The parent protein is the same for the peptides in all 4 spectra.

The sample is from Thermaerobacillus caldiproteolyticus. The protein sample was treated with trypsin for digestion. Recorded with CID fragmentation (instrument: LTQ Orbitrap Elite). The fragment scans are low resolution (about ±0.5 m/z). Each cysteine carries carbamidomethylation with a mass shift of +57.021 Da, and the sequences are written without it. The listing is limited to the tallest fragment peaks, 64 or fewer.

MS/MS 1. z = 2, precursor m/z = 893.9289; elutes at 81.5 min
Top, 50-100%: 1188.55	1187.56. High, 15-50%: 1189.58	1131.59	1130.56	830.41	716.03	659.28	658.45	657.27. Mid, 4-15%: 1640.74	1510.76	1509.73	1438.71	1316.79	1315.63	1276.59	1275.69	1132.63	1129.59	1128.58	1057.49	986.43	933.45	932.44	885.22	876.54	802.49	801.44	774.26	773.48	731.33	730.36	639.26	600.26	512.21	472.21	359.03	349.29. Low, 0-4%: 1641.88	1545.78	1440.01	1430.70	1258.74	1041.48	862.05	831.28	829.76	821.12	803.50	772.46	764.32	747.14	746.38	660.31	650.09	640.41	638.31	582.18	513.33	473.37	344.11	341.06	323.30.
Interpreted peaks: {"y3+ +AMK": 349.29, "y4+ +Y": 512.21, "y5+ +F": 659.28, "y6+ +A": 730.36, "y7+ +A": 801.44, "y8+ +M": 932.44, "y10+ +PT": 1130.56, "y11+ +G": 1187.56, "y12+ +K": 1315.63, "y12++": 658.45, "y13+ +D": 1430.70, "y13++": 716.03, "y14+ +D": 1545.78, "y14++": 773.48, "b5+": 472.21, "b6+ +K": 600.26, "b7+ +G": 657.27, "b10+ +PTM": 986.43, "b11+ +A": 1057.49, "b12+ +A": 1128.58, "b13+ +F": 1275.69, "b14+ +Y": 1438.71, "b15+ +A": 1509.73, "b7-H2O+": 639.26, "parent-H2O++": 885.22, "b5+ isotope": 473.37, "y4+ isotope": 513.33, "y5+ isotope": 660.31, "y6+ isotope": 731.33, "y7+ isotope": 802.49, "y8+ isotope": 933.45, "b12+ isotope": 1129.59, "y10+ isotope": 1131.59, "y11+ isotope": 1188.55, "b13+ isotope": 1276.59, "y12+ isotope": 1316.79, "b15+ isotope": 1510.76}
Leading candidate: GAIDDKGPTMAAFYAMK (confidence 99%)

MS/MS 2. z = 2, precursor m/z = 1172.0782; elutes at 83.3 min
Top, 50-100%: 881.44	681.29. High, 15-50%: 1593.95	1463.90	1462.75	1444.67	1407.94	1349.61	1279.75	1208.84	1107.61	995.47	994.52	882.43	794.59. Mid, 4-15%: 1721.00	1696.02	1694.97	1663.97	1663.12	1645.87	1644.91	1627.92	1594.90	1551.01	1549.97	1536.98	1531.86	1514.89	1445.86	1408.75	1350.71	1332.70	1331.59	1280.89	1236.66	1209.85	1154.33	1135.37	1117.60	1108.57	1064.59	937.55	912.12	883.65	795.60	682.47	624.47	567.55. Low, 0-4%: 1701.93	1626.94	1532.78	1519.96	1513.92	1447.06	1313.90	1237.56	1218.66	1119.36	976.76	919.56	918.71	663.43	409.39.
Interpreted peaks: {"y3+ +YAR": 409.39, "y5+ +GT": 567.55, "y6+ +G": 624.47, "y7+ +G": 681.29, "y8+ +I": 794.59, "y9+ +S": 881.44, "y10+ +L": 994.52, "y11+ +L": 1107.61, "y12+ +T": 1208.84, "y13+ +A": 1279.75, "y14+ +Q": 1407.94, "y15+ +E": 1536.98, "y16+ +G": 1593.95, "y17+ +T": 1694.97, "y18++ +Q": 912.12, "b9+": 1064.59, "b10+ +A": 1135.37, "b11+ +T": 1236.66, "b12+ +L": 1349.61, "b13+ +L": 1462.75, "b14+ +S": 1549.97, "y7-H2O+": 663.43, "y15-NH3+": 1519.96, "b10-H2O+": 1117.60, "b11-H2O+": 1218.66, "b12-H2O+": 1331.59, "b13-H2O+": 1444.67, "b14-H2O+": 1531.86, "b15-H2O+": 1644.91, "b16-H2O+": 1701.93, "y7+ isotope": 682.47, "y8+ isotope": 795.60, "y9+ isotope": 882.43, "y10+ isotope": 995.47, "y11+ isotope": 1108.57, "y12+ isotope": 1209.85, "b11+ isotope": 1237.56, "y13+ isotope": 1280.89, "b12+ isotope": 1350.71, "y14+ isotope": 1408.75, "b13+ isotope": 1463.90, "b14+ isotope": 1551.01, "y16+ isotope": 1594.90, "y17+ isotope": 1696.02}
Leading candidate: VYEEQTGEQATLLSIGGGTYAR (confidence 99%)

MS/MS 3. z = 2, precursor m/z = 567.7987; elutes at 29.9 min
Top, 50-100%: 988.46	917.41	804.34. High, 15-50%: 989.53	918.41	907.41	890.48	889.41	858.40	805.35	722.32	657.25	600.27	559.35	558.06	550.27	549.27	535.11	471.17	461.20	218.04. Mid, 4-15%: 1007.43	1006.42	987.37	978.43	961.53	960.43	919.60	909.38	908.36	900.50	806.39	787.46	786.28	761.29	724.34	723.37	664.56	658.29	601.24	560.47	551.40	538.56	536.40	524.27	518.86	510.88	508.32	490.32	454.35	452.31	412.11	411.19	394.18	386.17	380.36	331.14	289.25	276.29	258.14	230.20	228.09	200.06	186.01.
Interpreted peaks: {"y2+ +AK": 218.04, "y3+ +I": 331.14, "y5+ +GF": 535.11, "y9+": 978.43, "b4+": 471.17, "b5+ +E": 600.27, "b6+ +G": 657.25, "b7+ +F": 804.34, "b8+ +I": 917.41, "b9+ +A": 988.46, "y2-H2O+": 200.06, "y8-H2O++": 452.31, "b7-H2O+": 786.28, "b8-NH3+": 900.50, "a2+": 186.01, "y4-NH3+ or y8++": 461.20, "b5+ isotope": 601.24, "b6+ isotope": 658.29, "b7+ isotope": 805.35, "b8+ isotope": 918.41, "b9+ isotope": 989.53}
Leading candidate: RGQEEGFIAK (confidence 99%)

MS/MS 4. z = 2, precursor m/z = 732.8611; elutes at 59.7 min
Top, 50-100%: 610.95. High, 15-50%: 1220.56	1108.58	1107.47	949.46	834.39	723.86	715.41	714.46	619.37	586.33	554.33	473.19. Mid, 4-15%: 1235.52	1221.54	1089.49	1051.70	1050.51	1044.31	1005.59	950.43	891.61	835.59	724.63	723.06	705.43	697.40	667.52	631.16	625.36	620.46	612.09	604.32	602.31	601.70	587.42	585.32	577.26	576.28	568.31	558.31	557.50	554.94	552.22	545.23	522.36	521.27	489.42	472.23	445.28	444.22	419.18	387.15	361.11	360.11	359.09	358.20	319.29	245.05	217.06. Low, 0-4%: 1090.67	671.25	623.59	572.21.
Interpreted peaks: {"y2+ +WR": 361.11, "y3+ +K": 489.42, "y4+ +S": 576.28, "y5+ +E": 705.43, "y6+ +E": 834.39, "y7+ +D": 949.46, "y8+ +T": 1050.51, "y9+ +G": 1107.47, "y9++": 554.33, "y10+ +I": 1220.56, "y10++": 610.95, "y11++ +I": 667.52, "b2+ +MI": 245.05, "b3+ +I": 358.20, "b6+ +GTD": 631.16, "y3-NH3+": 472.23, "y4-H2O+": 558.31, "y9-H2O+": 1089.49, "a2+": 217.06, "a4+": 387.15, "parent-H2O++": 723.86, "y6+ isotope": 835.59, "y7+ isotope": 950.43, "y8+ isotope": 1051.70, "y9-H2O+ isotope": 1090.67, "y9+ isotope": 1108.58, "y10+ isotope": 1221.54}
Leading candidate: MIIGTDEESKWR (confidence 99%)

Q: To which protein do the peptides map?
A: Succinyl-diaminopimelate desuccinylase (HNR31_000615, A0A7W0BXB9).

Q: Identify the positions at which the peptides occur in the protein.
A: RGQEEGFIAK (56-65), GAIDDKGPTMAAFYAMK (116-132), MIIGTDEESKWR (147-158), VYEEQTGEQATLLSIGGGTYAR (403-424).

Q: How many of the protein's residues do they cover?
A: Together they cover 61 out of 471 residues (13%).